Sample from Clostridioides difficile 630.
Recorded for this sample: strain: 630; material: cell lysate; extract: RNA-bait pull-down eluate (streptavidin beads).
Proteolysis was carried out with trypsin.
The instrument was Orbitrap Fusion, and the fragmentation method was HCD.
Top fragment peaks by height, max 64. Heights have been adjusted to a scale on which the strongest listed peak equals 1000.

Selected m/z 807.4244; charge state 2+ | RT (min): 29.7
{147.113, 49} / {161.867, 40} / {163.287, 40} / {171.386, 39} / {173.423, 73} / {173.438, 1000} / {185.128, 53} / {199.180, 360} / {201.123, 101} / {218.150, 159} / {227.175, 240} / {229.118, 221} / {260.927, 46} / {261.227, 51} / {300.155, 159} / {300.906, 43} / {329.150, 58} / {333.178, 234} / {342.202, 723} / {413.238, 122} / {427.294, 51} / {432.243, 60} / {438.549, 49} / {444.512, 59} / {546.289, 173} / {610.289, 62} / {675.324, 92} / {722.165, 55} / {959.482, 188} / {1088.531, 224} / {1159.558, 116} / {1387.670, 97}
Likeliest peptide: ILDLAEGNLENVN(deam)AK (0.99)
Mass error: +2.1 ppm
Explained intensity: 67%
Bond coverage: 11 of 14
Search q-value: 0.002
Protein: Glucokinase, ROK family (CD630_24590, Q182E6)
Protein positions: 205-219
Species: Clostridioides difficile
Neutral mass: 1612.834 Da
What each peak is:
{147.113, 49} y1 / {161.867, 40} unknown / {163.287, 40} unknown / {171.386, 39} unknown / {173.423, 73} unknown / {173.438, 1000} unknown / {185.128, 53} int LA / {199.180, 360} a2 / {201.123, 101} y2-17 / {218.150, 159} y2 / {227.175, 240} b2 / {229.118, 221} int LD / {260.927, 46} unknown / {261.227, 51} unknown / {300.155, 159} int DLA / {300.906, 43} unknown / {329.150, 58} unknown / {333.178, 234} y3 / {342.202, 723} b3 / {413.238, 122} int LDLA / {427.294, 51} unknown / {432.243, 60} y4 / {438.549, 49} unknown / {444.512, 59} unknown / {546.289, 173} y5 / {610.289, 62} unknown / {675.324, 92} y6 / {722.165, 55} unknown / {959.482, 188} y9 / {1088.531, 224} y10 / {1159.558, 116} y11 / {1387.670, 97} y13